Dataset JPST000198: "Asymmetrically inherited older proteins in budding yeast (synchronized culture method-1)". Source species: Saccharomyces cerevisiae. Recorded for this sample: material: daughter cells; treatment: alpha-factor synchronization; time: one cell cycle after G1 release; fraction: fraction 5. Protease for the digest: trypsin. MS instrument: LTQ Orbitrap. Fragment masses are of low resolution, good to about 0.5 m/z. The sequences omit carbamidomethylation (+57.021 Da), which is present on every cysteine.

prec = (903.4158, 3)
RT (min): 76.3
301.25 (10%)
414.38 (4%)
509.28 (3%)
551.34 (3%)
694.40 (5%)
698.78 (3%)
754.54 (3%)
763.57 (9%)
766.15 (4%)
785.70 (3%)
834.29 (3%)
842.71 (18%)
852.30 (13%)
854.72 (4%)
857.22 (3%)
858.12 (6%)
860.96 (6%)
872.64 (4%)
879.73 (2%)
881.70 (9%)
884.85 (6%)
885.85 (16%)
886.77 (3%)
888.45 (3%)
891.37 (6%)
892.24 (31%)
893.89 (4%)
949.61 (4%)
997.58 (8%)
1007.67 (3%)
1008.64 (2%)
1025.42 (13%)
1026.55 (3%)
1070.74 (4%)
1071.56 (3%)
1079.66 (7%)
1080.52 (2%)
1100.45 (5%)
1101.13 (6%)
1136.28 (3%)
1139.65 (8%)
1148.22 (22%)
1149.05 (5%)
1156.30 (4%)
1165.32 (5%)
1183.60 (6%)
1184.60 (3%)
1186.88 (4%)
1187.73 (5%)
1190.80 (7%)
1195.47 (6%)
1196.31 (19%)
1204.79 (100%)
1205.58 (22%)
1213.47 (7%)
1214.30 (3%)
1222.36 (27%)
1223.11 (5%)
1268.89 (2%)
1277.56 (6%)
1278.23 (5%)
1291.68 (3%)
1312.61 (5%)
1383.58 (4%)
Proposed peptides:
#1 HQNEGQSEDNKEEWGEFLHLPGK (confidence 0.99)
Molecular formula: C117H170N34O41; Calculated monoisotopic mass: 2707.2263 Da; Matched intensity: 60%; Bond coverage: 13 of 22; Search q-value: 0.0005; Species: Saccharomyces cerevisiae; Neutral mass: 2707.226 Da; Order not shown by the fragments: H1-Q2, G5-Q6, S7-D9, N10-E12, F17-L18, P21-K23
What each peak is: 301.25 [y_3]; 414.38 [y_4]; 551.34 [y_5]; 997.58 [y_9]; 1183.60 [y_10]; 1312.61 [y_11]; 842.71 [y_14^2]; 1100.45 [y_19^2]; 1165.32 [y_20^2]; 1222.36 [y_21^2]; 509.28 [b_4]; 694.40 [b_6]; 1025.42 [b_9]; 698.78 [b_12^2]; 763.57 [b_13^2]; 884.85 [b_15^2]; 949.61 [b_16^2]; 1079.66 [b_18^2]; 1148.22 [b_19^2]; 1204.79 [b_20^2]; 892.24 [b_8-H2O]; 1196.31 [b_20-NH3^2]; 1026.55 [b_9+i]; 1184.60 [y_10+i]